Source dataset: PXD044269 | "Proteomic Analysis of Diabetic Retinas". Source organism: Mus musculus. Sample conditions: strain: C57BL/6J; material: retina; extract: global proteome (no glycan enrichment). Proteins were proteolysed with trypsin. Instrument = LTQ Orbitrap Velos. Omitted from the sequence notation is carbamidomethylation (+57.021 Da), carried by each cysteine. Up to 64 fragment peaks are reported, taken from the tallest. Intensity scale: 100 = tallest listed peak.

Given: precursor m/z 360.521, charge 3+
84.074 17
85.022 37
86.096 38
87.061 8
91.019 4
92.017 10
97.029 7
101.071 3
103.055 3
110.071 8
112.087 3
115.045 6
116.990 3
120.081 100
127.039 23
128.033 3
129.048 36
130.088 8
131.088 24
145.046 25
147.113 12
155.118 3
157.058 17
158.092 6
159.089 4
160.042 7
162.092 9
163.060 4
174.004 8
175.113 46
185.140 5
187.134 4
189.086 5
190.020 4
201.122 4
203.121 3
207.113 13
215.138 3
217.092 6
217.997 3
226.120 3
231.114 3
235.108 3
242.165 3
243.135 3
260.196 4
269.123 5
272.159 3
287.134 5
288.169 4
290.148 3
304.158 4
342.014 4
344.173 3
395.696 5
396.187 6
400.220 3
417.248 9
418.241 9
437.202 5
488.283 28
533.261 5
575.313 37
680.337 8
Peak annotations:
* 290.148 = y2 +DR
* 418.241 = y3 +K
* 533.261 = y4 +D
* 680.337 = y5 +F
* 272.159 = b3 +SAL
* 400.220 = b4 +Q
* 158.092 = y1-NH3
* 395.696 = y6-H2O^2
* 396.187 = y6-NH3^2
* 86.096 = imm L/I
* 101.071 = imm Q
* 112.087 = imm R-NH3
* 120.081 = imm F
Top hit: SALQFDKDR
Estimated probability: 0.98
Modifications: none; Matched intensity: 28%; Backbone bonds with an ion: 5 of 8; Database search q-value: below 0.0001; From protein: Rootletin (Crocc, Q8CJ40); Position in protein: 1860-1868; Residues whose order the peaks leave open: S1-L3, D8-R9